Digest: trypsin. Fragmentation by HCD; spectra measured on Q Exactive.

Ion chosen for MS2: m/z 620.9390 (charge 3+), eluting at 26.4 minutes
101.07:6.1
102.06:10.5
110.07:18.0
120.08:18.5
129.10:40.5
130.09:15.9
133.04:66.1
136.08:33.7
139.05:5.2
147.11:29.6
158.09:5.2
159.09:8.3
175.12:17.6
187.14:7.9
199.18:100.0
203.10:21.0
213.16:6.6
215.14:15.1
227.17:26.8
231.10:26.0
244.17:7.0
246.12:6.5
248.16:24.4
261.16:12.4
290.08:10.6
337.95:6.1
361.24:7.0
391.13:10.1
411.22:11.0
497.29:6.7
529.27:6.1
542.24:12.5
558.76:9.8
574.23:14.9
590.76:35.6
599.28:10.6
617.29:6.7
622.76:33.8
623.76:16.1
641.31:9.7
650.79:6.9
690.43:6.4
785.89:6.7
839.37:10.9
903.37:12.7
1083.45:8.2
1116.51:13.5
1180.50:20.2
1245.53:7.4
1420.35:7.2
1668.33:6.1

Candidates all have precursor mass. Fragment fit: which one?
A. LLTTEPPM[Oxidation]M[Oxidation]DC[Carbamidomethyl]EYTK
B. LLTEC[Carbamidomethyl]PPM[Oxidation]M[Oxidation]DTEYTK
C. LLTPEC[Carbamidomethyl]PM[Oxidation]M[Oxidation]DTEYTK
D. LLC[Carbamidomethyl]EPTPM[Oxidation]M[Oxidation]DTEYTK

B, i.e. LLTEC[Carbamidomethyl]PPM[Oxidation]M[Oxidation]DTEYTK. Totals of matched b and y ions: 4 for A, 9 for B, 7 for C and 7 for D.

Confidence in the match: secure
Interpreted peaks: 102.06 -> immonium E, 129.10 -> y1-H2O, 130.09 -> y1-NH3, 133.04 -> immonium C(cam), 136.08 -> immonium Y, 147.11 -> y1, 199.18 -> a2, 227.17 -> b2, 248.16 -> y2, 391.13 -> int. TEC[Carbamidomethyl], 411.22 -> y3, 542.24 -> y9-CH4SO++, 574.23 -> y9++, 590.76 -> y10-CH4SO++, 599.28 -> b5-H2O, 617.29 -> b5, 622.76 -> y10++, 641.31 -> y5, 839.37 -> y7-CH4SO, 903.37 -> y7